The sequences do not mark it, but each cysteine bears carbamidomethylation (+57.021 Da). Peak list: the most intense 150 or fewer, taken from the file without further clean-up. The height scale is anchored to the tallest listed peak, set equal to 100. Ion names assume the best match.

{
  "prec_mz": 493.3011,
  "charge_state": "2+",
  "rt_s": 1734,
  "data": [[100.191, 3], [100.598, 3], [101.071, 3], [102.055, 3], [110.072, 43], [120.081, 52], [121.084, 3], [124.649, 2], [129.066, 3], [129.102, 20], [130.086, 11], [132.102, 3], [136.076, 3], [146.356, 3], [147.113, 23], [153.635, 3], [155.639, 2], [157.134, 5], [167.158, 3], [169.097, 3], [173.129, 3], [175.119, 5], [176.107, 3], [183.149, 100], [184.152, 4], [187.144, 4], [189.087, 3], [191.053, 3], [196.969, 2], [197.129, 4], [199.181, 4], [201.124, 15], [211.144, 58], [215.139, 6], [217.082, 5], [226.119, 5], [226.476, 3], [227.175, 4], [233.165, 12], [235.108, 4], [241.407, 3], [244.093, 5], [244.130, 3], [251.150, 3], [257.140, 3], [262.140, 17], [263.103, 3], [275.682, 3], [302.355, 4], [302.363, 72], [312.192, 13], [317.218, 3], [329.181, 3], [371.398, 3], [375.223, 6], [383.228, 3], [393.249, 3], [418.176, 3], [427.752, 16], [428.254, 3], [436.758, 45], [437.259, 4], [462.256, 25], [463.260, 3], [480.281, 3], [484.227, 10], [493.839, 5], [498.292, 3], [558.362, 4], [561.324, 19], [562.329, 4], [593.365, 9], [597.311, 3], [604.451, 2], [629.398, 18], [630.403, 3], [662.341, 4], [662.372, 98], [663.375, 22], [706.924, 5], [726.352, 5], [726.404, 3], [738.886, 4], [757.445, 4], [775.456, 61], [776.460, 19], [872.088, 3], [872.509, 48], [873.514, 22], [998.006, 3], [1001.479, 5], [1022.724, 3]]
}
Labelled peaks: 129.10 is y1-H2O; 130.09 is y1-NH3; 147.11 is y1; 173.13 is int(TV-CO); 183.15 is a2; 184.15 is a2 13C; 187.14 is int(LT-CO); 197.13 is int(LT-H2O); 201.12 is int(TV); 211.14 is b2; 215.14 is int(LT); 244.13 is y2-H2O; 262.14 is y2; 312.19 is int(PLT); 375.22 is y3; 427.75 is y8-H2O^2; 428.25 is y8-H2O^2 13C; 436.76 is y8^2; 437.26 is y8^2 13C; 462.26 is y4; 463.26 is y4 13C; 498.29 is int(PLTVS); 561.32 is y5; 562.33 is y5 13C; 593.37 is b6-H2O; 662.37 is y6; 663.38 is y6 13C; 757.45 is y7-H2O; 775.46 is y7; 776.46 is y7 13C; 872.51 is y8; 873.51 is y8 13C
Putative IDs:
* IPLTVSIDK (prob. 99%)
Modifications: none
Chemical formula: C45H80N10O14
Explained intensity: 64%
Residues the ladder does not order: none
Probable co-eluting peptide: IFTDFQELHGDR [z=3] - 175.12 is y1; 484.23 is y4; 597.31 is y5; 726.35 is y6; 1001.48 is y8

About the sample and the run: Material from Legionella pneumophila was analysed. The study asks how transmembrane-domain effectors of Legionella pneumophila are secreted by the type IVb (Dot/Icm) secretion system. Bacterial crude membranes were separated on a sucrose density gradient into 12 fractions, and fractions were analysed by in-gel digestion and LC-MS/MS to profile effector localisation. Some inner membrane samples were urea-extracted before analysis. The peptides come from proteins digested with trypsin. Data were collected with HCD fragmentation on Q Exactive.